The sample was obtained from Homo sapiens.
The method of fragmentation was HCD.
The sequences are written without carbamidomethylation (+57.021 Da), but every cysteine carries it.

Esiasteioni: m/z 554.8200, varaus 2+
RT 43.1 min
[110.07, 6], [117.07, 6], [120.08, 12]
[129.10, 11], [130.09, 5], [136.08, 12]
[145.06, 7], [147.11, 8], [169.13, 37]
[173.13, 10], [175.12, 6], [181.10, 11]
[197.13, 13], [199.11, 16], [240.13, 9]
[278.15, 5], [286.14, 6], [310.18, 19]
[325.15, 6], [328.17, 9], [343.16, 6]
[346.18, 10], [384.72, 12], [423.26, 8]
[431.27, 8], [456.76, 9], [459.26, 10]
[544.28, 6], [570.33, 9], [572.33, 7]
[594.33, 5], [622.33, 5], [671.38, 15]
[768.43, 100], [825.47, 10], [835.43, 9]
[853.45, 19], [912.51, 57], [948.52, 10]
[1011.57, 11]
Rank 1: PVSGPVHLFR
ID confidence: secure
Explained intensity: 31%
Source protein: N-acetylglucosamine-1-phosphotransferase subunit gamma (GNPTG, Q9UJJ9)
Observed mass: 1107.625 Da
Order not shown by the fragments: G4-V6, H7-F9
Annotation:
  110.07 immonium H
  120.08 immonium F
  169.13 a2
  175.12 y1
  197.13 b2
  456.76 y8++
  572.33 y4
  825.47 y7
  912.51 y8
  1011.57 y9